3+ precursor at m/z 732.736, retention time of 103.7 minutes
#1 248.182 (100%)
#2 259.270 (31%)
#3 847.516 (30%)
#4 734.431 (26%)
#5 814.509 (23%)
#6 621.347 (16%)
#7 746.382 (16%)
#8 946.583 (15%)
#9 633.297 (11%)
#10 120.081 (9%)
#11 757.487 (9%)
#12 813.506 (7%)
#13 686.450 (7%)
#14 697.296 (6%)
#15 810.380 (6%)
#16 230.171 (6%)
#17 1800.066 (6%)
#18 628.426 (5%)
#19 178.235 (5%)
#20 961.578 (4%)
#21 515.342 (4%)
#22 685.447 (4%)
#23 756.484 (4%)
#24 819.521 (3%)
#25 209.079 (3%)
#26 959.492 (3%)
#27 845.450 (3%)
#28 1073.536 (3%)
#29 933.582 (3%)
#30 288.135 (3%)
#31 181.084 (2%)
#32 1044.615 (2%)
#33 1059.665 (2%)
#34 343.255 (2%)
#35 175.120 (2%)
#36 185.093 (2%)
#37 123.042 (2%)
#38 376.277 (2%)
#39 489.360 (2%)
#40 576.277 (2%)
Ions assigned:
y1: 175.120
y7: 697.296
y8: 810.380
b1: 343.255
b3: 621.347
b4: 734.431
b5: 847.516
b6: 946.583
b7: 1059.665
y6-64: 576.277
y7-64: 633.297
y8-64: 746.382
y9-64: 845.450
y10-64: 959.492
y11-64: 1073.536
a5: 819.521
tag ion: 230.171
Putative IDs:
- [TMT6plex]-IYDLIVLNNVLGGSM[Oxidation]SSR (0.99)
Elemental formula: C93[13C]4H163N24[15N]O30S | Calculated monoisotopic mass: 2195.1823 Da | Share of listed intensity explained: 39% | Backbone bonds with an ion: 9 of 17 | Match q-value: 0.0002 | Measured neutral mass: 2195.186 Da

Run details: Sampled organism(s): Bacillus subtilis PY79. Sample conditions: strain: PY79; material: mature spores; extract: high pH reversed-phase peptide fraction; fraction: 8. enzyme=trypsin. Spectra from Orbitrap Fusion.